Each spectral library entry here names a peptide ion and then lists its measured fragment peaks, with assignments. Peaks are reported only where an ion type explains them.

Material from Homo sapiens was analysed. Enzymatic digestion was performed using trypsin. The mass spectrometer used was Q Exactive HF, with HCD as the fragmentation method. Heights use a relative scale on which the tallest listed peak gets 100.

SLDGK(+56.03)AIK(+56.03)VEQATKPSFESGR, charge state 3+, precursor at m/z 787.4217
173.1290[83%] a2; 175.1192[7%] y1; 201.1240[22%] b2; 217.0822[5%] int ES; 229.1191[3%] int LD; 230.1504[5%] int TK; 242.1505[11%] int GK(+56.03); 256.1663[8%] int K(+56.03)A;
256.2022[6%] int K(+56.03)V-CO; 284.1968[6%] int K(+56.03)V; 286.1395[4%] int LDG; 298.2120[8%] int IK(+56.03); 313.1881[11%] int GK(+56.03)A; 316.1510[11%] b3; 319.1730[10%] y3; 329.1480[4%] int EQA;
357.1774[36%] int DGK(+56.03); 369.2495[22%] int K(+56.03)AI; 373.1731[4%] b4; 397.2852[3%] int IK(+56.03)V; 413.2395[4%] int K(+56.03)VE; 426.2727[3%] int GK(+56.03)AI; 428.2139[19%] int DGK(+56.03)A; 448.2177[5%] y4;
454.2379[3%] y8++; 468.3214[4%] int AIK(+56.03)V; 539.2833[10%] b5-H2O; 540.2795[7%] y10++; 541.2991[9%] int K(+56.03)VEQ; 557.2948[6%] b5; 595.2970[4%] y11-H2O++; 595.7990[4%] y11-NH3++;
604.3107[8%] y11++; 610.3214[5%] b6-H2O; 628.3386[7%] b6; 659.8282[4%] y12-H2O++; 668.8339[14%] y12++; 682.3190[3%] y6; 718.3643[24%] y13++; 779.3702[100%] y7;
781.7478[4%] parent-NH3+++; 801.4156[4%] y14-H2O++; 801.9240[5%] y14-H2O++ isotope; 810.4266[54%] y14++; 857.9719[3%] y15-H2O++; 858.4609[3%] y15-NH3++; 866.9678[45%] y15++; 893.4794[6%] y16-H2O++;
902.4868[81%] y16++; 907.4678[17%] y8; 994.5460[8%] y17++; 1008.5151[24%] y9; 1023.0624[21%] y18++; 1071.5743[4%] y19-H2O++; 1079.5481[20%] y10; 1080.5687[39%] y19++;
1190.5874[4%] y11-NH3; 1207.6112[15%] y11; 1336.6526[31%] y12; 1435.7271[19%] y13; 1619.8530[12%] y14
Reliability: 0.90

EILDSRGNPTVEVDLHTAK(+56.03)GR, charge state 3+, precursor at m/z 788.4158
175.1194[25%] y1; 199.1800[14%] int IL-CO; 215.1395[63%] a2; 227.1757[7%] int IL; 229.1179[9%] int LD; 232.1398[13%] y2; 243.1343[24%] b2; 251.1501[13%] int LH;
256.1642[10%] int AK(+56.03); 344.1453[7%] int EVD; 354.2019[27%] y6-H2O++; 363.2060[50%] y6++; 410.7447[19%] y7-H2O++; 411.2410[9%] y7-NH3++; 416.2582[12%] y3; 419.7503[30%] y7++;
477.2593[14%] y8++; 487.2992[41%] y4; 526.7957[18%] y9++; 533.2705[32%] b10-H2O++; 542.2772[10%] b10++; 582.8054[21%] b11-H2O++; 588.3475[100%] y5; 591.3209[9%] y10++;
591.8104[14%] b11++; 640.8490[8%] y11++; 641.3136[8%] int PTVEVD; 656.3314[18%] b12++; 707.3908[9%] y6-H2O; 725.4077[95%] y6; 782.4133[65%] parent-H2O+++; 838.4922[46%] y7;
867.4366[21%] b8-H2O; 885.4446[50%] b8; 888.4432[10%] b16++; 938.9784[9%] b17++; 946.9927[13%] y17++; 953.5185[83%] y8; 1004.5185[18%] y18++; 1052.5841[41%] y9;
1061.0510[34%] y19++; 1065.5200[14%] b10-H2O; 1083.5455[20%] b10; 1154.6112[8%] a11; 1163.6011[10%] y10-H2O; 1164.6044[11%] b11-H2O; 1181.6256[45%] y10; 1182.6271[50%] b11;
1280.7076[18%] y11; 1311.6583[37%] b12; 1525.7581[63%] b14; 1638.8330[35%] b15
Reliability: 0.90

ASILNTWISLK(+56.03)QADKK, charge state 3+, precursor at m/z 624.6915
129.1027[15%] y1-H2O; 131.0820[12%] a2; 147.1130[9%] y1; 159.0769[14%] b2; 159.0923[27%] W immonium; 173.1292[25%] int SI-CO; 183.1132[5%] int SI-H2O; 188.1035[7%] int NT-CO;
198.0878[3%] int NT-H2O; 199.1809[22%] int IL-CO; 201.1239[12%] int SI; 216.0988[9%] int NT; 227.1759[12%] int IL; 228.1351[9%] int LN; 254.1502[40%] b3-H2O; 260.1398[6%] int TW-CO;
272.1648[10%] b3; 275.2090[19%] y2; 288.1349[12%] int TW; 298.2132[4%] int LK(+56.03); 311.1717[5%] int LNT-H2O; 313.1887[5%] int K(+56.03)Q; 329.1828[11%] int LNT; 384.1678[7%] int NTW-H2O;
385.2480[6%] b4; 390.2365[8%] y3; 402.1794[12%] int NTW; 461.2744[11%] y4; 487.2878[5%] y8++; 515.2654[6%] int LNTW; 543.8357[6%] y9++; 571.3156[4%] y5-H2O;
589.3336[8%] y5; 628.3502[9%] y10-NH3++; 636.8672[17%] y10++; 678.3896[4%] y11-H2O++; 678.8879[5%] y11-NH3++; 687.3946[23%] y11++; 735.4134[8%] y12-H2O++; 735.9075[12%] y12-NH3++;
744.4194[37%] y12++; 773.4512[22%] y6; 792.4500[8%] y13-NH3++; 800.9580[38%] y13++; 857.4932[6%] y14++; 886.5411[15%] y7; 901.0093[5%] y15++; 955.5499[4%] y8-H2O;
956.5527[4%] y8-NH3; 973.5684[100%] y8; 1086.6564[57%] y9; 1099.6086[4%] b10; 1272.7379[18%] y10; 1373.7722[12%] y11
Reliability: 0.90

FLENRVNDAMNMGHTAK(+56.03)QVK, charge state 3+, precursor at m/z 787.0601
233.1651[53%] a2; 246.1798[25%] y2; 256.1640[15%] int AK(+56.03); 261.1600[27%] b2; 313.1859[15%] int K(+56.03)Q; 357.2113[17%] y3-NH3; 374.2400[16%] y3; 425.2469[19%] y7-H2O++;
434.2578[45%] y7++; 462.7641[18%] y8++; 494.7403[19%] b8++; 528.2792[17%] y9++; 530.2659[29%] b9++; 558.3563[23%] y4; 585.3046[23%] y10++; 629.4029[33%] y5;
650.8262[16%] y11++; 652.7982[13%] b11++; 686.3409[19%] y12++; 730.4482[86%] y6; 781.0598[47%] parent-H2O+++; 781.3870[100%] parent-NH3+++; 815.3622[13%] b14++; 815.8578[17%] b14++ isotope;
865.8818[17%] b15++; 867.5085[37%] y7; 873.4421[17%] b7; 901.4075[18%] b16++; 924.5356[81%] y8; 988.4879[77%] b8; 993.4703[62%] b17++; 1041.4843[14%] y18-NH3++;
1048.4828[12%] b18-H2O++; 1049.9916[22%] y18++; 1055.5797[30%] y9; 1057.4996[52%] b18++; 1059.5186[66%] b9; 1107.0183[16%] b19++; 1169.6262[33%] y10; 1190.5688[51%] b10;
1304.6055[39%] b11; 1435.6243[24%] b12; 1492.6838[49%] b13
Reliability: 0.90